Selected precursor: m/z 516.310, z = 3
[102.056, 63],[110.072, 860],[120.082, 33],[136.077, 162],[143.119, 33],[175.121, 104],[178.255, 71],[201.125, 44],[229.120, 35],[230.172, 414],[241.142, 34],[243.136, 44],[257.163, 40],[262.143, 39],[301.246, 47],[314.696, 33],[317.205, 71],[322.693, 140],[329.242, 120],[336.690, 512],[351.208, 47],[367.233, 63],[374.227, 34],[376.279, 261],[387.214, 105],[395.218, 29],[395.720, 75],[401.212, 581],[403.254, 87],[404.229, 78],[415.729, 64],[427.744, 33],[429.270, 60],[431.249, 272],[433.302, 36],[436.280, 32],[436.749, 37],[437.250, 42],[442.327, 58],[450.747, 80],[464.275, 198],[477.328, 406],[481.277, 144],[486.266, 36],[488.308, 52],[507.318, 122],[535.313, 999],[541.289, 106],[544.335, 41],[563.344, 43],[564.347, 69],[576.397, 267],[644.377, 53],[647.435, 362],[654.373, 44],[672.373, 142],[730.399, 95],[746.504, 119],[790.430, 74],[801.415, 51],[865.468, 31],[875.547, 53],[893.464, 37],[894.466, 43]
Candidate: [+229.1629]-SFAHEVAVTK[+229.1629], probability 99%
Intensity explained: 68%
Bonds covered: 9 of 9
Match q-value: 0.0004
Source protein: Trimethylamine-N-oxide reductase (Cytochrome c) (Dhaf_1279, B8G217)
Location: 351-360
Organism: Desulfitobacterium hafniense
Measured neutral mass: 1545.908 Da
Stretches of unproven order: none
Fragment assignments: 102.06 = imm. E | 110.07 = imm. H | 120.08 = imm. F | 201.13 = int(VT) | 229.12 = int(EV) | 230.17 = intact tag | 317.21 = b1 | 336.69 = b4(2+) | 376.28 = y1 | 401.21 = b5(2+) | 429.27 = y6-H2O(2+) | 436.28 = a2 | 450.75 = b6(2+) | 464.28 = b2 | 477.33 = y2 | 486.27 = b7(2+) | 507.32 = a3 | 535.31 = b3 | 576.40 = y3 | 644.38 = a4 | 647.44 = y4 | 672.37 = b4 | 746.50 = y5 | 801.42 = b5 | 875.55 = y6

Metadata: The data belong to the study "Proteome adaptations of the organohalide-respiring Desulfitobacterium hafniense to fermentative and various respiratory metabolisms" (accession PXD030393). Species of origin: Desulfitobacterium hafniense DCB-2. Recorded for this sample: strain: DCB-2; material: cells; extract: OFF-Gel peptide fraction; fraction: 09. Digest: trypsin. How were the spectra acquired? On Orbitrap Fusion Lumos, using HCD.